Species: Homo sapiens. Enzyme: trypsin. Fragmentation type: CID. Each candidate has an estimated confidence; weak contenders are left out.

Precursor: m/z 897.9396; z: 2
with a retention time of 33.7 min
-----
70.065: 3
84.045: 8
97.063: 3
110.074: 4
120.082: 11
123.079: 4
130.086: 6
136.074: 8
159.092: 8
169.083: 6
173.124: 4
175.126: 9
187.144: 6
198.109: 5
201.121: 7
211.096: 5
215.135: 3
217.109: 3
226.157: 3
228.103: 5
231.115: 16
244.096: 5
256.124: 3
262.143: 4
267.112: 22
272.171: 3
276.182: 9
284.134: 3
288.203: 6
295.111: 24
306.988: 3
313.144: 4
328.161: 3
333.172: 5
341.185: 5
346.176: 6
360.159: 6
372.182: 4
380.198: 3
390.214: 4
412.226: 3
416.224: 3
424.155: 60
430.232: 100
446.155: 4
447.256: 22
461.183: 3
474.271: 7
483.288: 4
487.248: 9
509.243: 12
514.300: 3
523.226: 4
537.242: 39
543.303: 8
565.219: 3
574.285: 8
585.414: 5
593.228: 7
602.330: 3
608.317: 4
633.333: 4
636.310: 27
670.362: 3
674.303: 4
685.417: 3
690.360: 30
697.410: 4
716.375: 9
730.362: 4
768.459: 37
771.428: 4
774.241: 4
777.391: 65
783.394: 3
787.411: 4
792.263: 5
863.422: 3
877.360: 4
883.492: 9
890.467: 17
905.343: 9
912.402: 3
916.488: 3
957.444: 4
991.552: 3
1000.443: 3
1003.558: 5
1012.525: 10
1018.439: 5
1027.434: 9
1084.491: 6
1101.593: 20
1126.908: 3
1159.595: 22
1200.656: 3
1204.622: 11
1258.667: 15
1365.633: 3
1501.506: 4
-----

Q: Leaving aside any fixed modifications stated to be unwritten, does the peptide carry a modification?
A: Yes, the peptide is modified: oxidation on M1.

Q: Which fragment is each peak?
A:
| m/z | ion |
|---|---|
| 333.17 | y3 |
| 430.23 | y4 |
| 768.46 | y7 |
| 883.49 | y8 |
| 1012.53 | y9 |
| 1159.60 | y10 |
| 1258.67 | y11 |
| 295.11 | b2 |
| 424.16 | b3 |
| 537.24 | b4 |
| 636.31 | b5 |
| 912.40 | b7 |
| 1027.43 | b8 |
| 130.09 | y1-NH3 |
| 412.23 | y4-H2O |
| 267.11 | a2 |
| 509.24 | a4 |
| 70.07 | P immonium |
| 84.05 | E-H2O immonium |
| 120.08 | F immonium |

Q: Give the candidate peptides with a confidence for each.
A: M[Oxidation]FEIVFEDPKIPGEK 90%

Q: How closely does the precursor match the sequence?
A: Calculated m/z 897.9528 implies an error of -14.7 ppm.